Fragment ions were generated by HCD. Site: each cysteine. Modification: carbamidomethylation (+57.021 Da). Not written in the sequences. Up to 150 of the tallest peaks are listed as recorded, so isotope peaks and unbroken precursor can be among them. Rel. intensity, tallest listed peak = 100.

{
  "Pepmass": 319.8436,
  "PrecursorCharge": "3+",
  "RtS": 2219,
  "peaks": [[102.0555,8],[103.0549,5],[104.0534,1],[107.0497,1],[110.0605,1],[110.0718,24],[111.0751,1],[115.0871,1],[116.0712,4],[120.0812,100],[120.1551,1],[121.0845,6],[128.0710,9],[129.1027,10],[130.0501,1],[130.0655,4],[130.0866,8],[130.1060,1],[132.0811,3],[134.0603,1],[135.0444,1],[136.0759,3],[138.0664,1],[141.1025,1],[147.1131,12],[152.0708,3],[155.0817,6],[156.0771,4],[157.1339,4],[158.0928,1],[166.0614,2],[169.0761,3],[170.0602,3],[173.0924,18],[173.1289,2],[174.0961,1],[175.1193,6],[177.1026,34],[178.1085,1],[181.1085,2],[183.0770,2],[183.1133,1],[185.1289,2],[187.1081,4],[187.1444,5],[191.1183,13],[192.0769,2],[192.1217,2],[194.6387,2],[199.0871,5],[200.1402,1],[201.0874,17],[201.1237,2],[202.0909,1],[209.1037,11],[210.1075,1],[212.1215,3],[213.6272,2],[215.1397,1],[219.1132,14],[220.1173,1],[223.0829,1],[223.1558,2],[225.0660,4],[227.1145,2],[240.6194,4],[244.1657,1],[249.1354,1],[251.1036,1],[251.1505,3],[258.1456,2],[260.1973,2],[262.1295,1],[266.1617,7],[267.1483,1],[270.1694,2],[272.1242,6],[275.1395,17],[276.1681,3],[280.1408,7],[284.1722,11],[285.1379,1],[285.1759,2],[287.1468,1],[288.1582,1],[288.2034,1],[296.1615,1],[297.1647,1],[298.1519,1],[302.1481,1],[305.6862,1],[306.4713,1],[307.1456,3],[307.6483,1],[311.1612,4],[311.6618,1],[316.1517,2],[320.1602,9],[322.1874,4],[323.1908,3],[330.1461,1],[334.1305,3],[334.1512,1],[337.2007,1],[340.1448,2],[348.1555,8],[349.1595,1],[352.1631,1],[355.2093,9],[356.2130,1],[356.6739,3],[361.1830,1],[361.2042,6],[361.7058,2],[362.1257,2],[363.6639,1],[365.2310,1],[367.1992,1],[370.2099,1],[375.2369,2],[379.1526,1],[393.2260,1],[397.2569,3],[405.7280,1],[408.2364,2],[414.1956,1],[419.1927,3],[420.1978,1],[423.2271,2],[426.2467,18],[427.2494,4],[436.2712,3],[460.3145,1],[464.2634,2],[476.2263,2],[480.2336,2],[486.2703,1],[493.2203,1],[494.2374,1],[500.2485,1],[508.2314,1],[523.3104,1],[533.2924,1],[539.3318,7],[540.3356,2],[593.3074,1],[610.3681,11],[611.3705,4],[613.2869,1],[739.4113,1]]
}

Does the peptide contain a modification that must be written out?
No.

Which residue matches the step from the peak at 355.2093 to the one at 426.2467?
The interval measures 71.0374 and matches alanine (A), residue mass 71.0371.

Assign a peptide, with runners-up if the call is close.
1. FAEALAAHK, 0.99

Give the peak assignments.
102.0555 → imm. E
110.0718 → imm. H
111.0751 → imm. H+i
120.0812 → imm. F
121.0845 → imm. F+i
129.1027 → y1-H2O
130.0866 → y1-NH3
147.1131 → y1
157.1339 → int(AL-CO)
173.0924 → int(AE-CO)
174.0961 → int(AE-CO)+i
178.1085 → y3(2+)
181.1085 → int(AH-CO)
183.0770 → int(AE-H2O)
185.1289 → int(AL)
191.1183 → a2
192.1217 → a2+i
201.0874 → int(AE)
202.0909 → int(AE)+i
209.1037 → int(AH)
210.1075 → int(AH)+i
213.6272 → y4(2+)
219.1132 → b2
220.1173 → b2+i
266.1617 → y2-H2O
267.1483 → y2-NH3
270.1694 → y5(2+)
272.1242 → int(AEA)
280.1408 → int(AAH)
284.1722 → y2
285.1759 → y2+i
305.6862 → y6(2+)
330.1461 → b3-H2O
337.2007 → y3-H2O
348.1555 → b3
349.1595 → b3+i
355.2093 → y3
356.2130 → y3+i
361.2042 → y7-H2O(2+)
361.7058 → y7-H2O(2+)+i
370.2099 → y7(2+)
393.2260 → int(LAAH)
405.7280 → y8(2+)
408.2364 → y4-H2O
419.1927 → b4
420.1978 → b4+i
426.2467 → y4
427.2494 → y4+i
539.3318 → y5
540.3356 → y5+i
610.3681 → y6
611.3705 → y6+i
739.4113 → y7

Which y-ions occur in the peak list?
y1, y2, y3, y4, y5, y6, y7 and y8.

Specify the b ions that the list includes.
b2, b3 and b4.

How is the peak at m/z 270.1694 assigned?
m/z: 270.1694 | Ion: y5(2+) | Description: the last 5 residues (LAAHK), charge 2+